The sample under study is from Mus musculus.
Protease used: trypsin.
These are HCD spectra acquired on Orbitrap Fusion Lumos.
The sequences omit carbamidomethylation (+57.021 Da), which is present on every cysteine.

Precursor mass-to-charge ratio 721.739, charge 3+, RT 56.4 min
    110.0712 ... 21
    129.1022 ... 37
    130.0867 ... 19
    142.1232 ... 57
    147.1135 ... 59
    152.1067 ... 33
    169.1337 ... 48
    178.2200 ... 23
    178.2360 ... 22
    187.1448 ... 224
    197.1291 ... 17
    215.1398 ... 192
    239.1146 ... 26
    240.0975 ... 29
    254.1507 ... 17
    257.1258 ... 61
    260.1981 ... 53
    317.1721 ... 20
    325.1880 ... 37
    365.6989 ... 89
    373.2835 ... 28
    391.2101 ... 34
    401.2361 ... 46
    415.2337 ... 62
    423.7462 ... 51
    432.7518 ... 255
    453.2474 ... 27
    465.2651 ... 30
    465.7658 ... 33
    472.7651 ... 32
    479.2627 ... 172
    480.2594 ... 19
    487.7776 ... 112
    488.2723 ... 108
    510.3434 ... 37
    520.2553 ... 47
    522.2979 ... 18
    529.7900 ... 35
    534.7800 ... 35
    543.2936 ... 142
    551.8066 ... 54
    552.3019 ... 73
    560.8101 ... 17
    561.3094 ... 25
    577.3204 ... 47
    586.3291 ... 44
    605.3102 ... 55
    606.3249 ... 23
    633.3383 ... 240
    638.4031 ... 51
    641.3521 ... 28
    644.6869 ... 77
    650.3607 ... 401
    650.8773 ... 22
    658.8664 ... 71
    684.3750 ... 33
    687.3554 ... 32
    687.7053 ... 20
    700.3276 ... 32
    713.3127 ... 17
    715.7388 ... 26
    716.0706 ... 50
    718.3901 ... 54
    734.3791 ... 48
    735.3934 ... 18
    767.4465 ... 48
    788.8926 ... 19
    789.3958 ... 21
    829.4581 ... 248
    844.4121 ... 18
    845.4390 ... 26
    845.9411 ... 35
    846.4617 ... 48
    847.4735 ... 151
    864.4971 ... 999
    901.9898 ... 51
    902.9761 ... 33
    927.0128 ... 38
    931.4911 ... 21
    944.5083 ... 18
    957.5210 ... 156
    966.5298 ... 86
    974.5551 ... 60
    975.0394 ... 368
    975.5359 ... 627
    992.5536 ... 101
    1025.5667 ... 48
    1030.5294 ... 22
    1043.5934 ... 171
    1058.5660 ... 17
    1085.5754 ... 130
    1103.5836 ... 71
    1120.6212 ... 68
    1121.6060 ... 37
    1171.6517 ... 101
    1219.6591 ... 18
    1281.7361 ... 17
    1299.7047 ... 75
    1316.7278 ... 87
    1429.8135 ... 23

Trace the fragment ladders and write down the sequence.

Converting the precursor at m/z 721.739 (3+) to neutral mass gives 2162.195 Da.

The y series goes from the C-terminus, and its starting value is water plus a proton (19.018):
y1 147.1135: +128.0957 = K
y2 260.1981: +113.0846 = L/I
y3 373.2835: +113.0854 = L/I
y4 510.3434: +137.0599 = H
y5 638.4031: +128.0597 = Q
y6 767.4465: +129.0434 = E
y7 864.4971: +97.0506 = P
y8 992.5536: +128.0565 = Q
y9 1120.6212: +128.0676 = Q
y11 1316.7278: +196.1066 = a gap that may be P + V (this step gives no order)
y12 1429.8135: +113.0857 = L/I
What is left from the last y ion to MH+: 733.39 = an unread stretch

b series, N-terminal end first, starting from the mass of a proton (1.007):
b2 215.1398: +214.1325 = a gap that may be L/I + T (this step gives no order)
b ion 734.3791: +519.2393 = an unread stretch
b ion 847.4735: +113.0944 = L/I
b ion 944.5083: +97.0348 = P
b ion 1043.5934: +99.0851 = V
b ion 1171.6517: +128.0583 = Q
b ion 1299.7047: +128.0530 = Q

Result: (214.1325 Da)(519.2393 Da)LPVQQPEQHLLK, incomplete where a mass is shown. L is written for L/I.

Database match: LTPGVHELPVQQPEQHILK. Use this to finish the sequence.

LT weighs 214.132, for the gap of 214.1325.
PGVHE weighs 519.244, for the gap of 519.2393.
Total: 2162.185 Da calculated, 2162.195 Da from the precursor.

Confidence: 99%
Matched peaks: imm H (110.0712) | y_1-18 (129.1022) | y_1-17 (130.0867) | y_1 (147.1135) | y_3^2 (187.1448) | b_2-18 (197.1291) | b_2 (215.1398) | internal PGV (254.1507) | internal QQ (257.1258) | y_2 (260.1981) | internal PVQ (325.1880) | y_3 (373.2835) | internal PGVH (391.2101) | b_8-18^2 (415.2337) | y_7-18^2 (423.7462) | y_7^2 (432.7518) | internal PVQQ (453.2474) | b_9^2 (472.7651) | internal VHEL (479.2627) | y_8-18^2 (487.7776) | y_8-17^2 (488.2723) | y_4 (510.3434) | internal PGVHE (520.2553) | b_10^2 (522.2979) | y_9-18^2 (551.8066) | y_9-17^2 (552.3019) | y_9^2 (560.8101) | b_11-18^2 (577.3204) | b_11^2 (586.3291) | internal PEQHI (605.3102) | internal PGVHEL (633.3383) | y_5 (638.4031) | b_12-18^2 (641.3521) | b_12^2 (650.3607) | y_11^2 (658.8664) | precursor-18^3 (715.7388) | precursor-17^3 (716.0706) | internal PEQHIL (718.3901) | b_7 (734.3791) | y_6 (767.4465) | b_8-18 (829.4581) | b_8 (847.4735) | y_7 (864.4971) | b_9 (944.5083) | y_17-17^2 (966.5298) | y_8-18 (974.5551) | y_17^2 (975.0394) | y_8-17 (975.5359) | y_8 (992.5536) | y_18^2 (1025.5667) | b_10 (1043.5934) | y_9-17 (1103.5836) | y_9 (1120.6212) | b_11 (1171.6517) | y_10 (1219.6591) | b_12 (1299.7047) | y_11 (1316.7278) | y_12 (1429.8135)